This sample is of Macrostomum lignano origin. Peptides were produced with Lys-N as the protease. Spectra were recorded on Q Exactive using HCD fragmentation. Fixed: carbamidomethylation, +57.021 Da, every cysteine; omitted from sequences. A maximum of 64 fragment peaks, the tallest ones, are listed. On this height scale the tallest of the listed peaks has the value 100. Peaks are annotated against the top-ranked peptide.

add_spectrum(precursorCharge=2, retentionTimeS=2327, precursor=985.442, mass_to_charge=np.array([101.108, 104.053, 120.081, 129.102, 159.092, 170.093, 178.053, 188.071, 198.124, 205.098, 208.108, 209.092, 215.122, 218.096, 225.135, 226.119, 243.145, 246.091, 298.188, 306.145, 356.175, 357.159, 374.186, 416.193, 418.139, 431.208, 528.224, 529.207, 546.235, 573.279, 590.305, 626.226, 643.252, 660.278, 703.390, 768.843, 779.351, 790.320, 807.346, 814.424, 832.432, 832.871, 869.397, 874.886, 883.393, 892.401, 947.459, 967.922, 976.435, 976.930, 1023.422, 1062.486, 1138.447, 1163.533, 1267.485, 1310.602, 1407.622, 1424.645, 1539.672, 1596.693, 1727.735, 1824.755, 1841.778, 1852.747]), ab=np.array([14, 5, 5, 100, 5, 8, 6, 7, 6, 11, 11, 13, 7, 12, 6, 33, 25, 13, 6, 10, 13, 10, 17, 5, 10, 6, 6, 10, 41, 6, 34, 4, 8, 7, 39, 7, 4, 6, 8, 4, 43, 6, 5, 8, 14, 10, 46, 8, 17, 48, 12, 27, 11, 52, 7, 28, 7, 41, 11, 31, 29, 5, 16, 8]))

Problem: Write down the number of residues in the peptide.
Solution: Its length is 16 residues.

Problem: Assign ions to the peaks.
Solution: 205.10 [y1], 306.15 [y2], 590.31 [y4], 703.39 [y5], 832.43 [y6], 947.46 [y7], 1062.49 [y8], 1163.53 [y9], 1310.60 [y10], 1424.65 [y11], 1539.67 [y12], 1596.69 [y13], 1727.74 [y14], 1841.78 [y15], 243.15 [b2], 374.19 [b3], 431.21 [b4], 546.24 [b5], 660.28 [b6], 807.35 [b7], 1023.42 [b9], 1138.45 [b10], 1267.49 [b11], 768.84 [b13^2], 832.87 [b14^2], 883.39 [b15^2], 416.19 [y3-18], 573.28 [y4-17], 814.42 [y6-18], 1407.62 [y11-17], 1824.76 [y15-17], 225.14 [b2-18], 226.12 [b2-17], 356.18 [b3-18], 357.16 [b3-17], 528.22 [b5-18], 529.21 [b5-17], 643.25 [b6-17], 790.32 [b7-17], 874.89 [b15-17^2], 101.11 [a1], 779.35 [a7], 976.44 [p-18^2], 976.93 [p-17^2], 218.10 [internal-NM-28], 246.09 [internal-NM], 418.14 [internal-NMGD], 104.05 [imm M], 120.08 [imm F], 159.09 [imm W]

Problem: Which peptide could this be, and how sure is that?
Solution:
1. KNMGDNFTDDEIRQTW [99%]

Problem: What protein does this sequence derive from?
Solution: Uncharacterized protein (BOX15_Mlig010589g1, A0A267DI56), residues 126 to 141; it is shared, with other genes numbering 3.

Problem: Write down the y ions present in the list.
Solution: y1, y2, y4, y5, y6, y7, y8, y9, y10, y11, y12, y13, y14 and y15.